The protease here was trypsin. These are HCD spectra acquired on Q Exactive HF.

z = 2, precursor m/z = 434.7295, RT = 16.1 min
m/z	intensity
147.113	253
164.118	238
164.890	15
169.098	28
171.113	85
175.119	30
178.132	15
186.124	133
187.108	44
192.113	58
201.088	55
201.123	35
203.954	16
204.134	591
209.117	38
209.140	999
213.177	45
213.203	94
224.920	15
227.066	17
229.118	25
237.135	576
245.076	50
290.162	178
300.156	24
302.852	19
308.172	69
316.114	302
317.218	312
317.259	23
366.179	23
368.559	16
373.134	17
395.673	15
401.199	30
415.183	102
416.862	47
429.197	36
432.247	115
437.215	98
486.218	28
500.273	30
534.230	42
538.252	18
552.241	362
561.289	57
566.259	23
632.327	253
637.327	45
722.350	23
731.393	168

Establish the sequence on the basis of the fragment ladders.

Taking the precursor at m/z 434.7295 with its charge of 2+, we get a neutral mass of 867.444 Da.

y series | from C-terminus | start H2O + H+ (19.018):
y1 147.113: +128.095 = K
y2 204.134: +57.021 = G
y3 317.218: +113.084 = L/I
y4 432.247: +115.029 = D
y5 561.289: +129.042 = E
y6 632.327: +71.038 = A
y7 731.393: +99.066 = V
Delta (MH+ - last y): 137.06 = H

The b-ion series, read from the N-terminus, with a start of 1.007 (one proton):
b2 237.135: +236.128 = a gap, perhaps H + V
b3 308.172: +71.037 = A
b4 437.215: +129.043 = E
b5 552.241: +115.026 = D
b7 722.350: +170.109 = a gap, perhaps A + V, or G + L/I
Last b ion to whole peptide (MH+, less water): 128.09 = K

The peptide that matches is HVAEDLGK, with a calculated mass of 867.445 Da. Note that the steps do not separate L from I.

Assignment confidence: secure, 99%
Fragment annotation: 209.14 a2, 204.13 y2, 237.14 b2, 552.24 b5, 317.22 y3, 316.11 internal-AED, 147.11 y1, 632.33 y6, 290.16 b3-H2O, 731.39 y7, 186.12 y2-H2O, 432.25 y4, 415.18 internal-VAED, 437.22 b4, 171.11 internal-VA, 308.17 b3, 561.29 y5, 201.09 internal-AE, 245.08 internal-ED, 187.11 y2-NH3, 534.23 b5-H2O, 429.20 internal-AEDL, 201.12 internal-DL-CO, 229.12 internal-DL, 300.16 internal-VAE, 722.35 b7, 227.07 internal-ED-H2O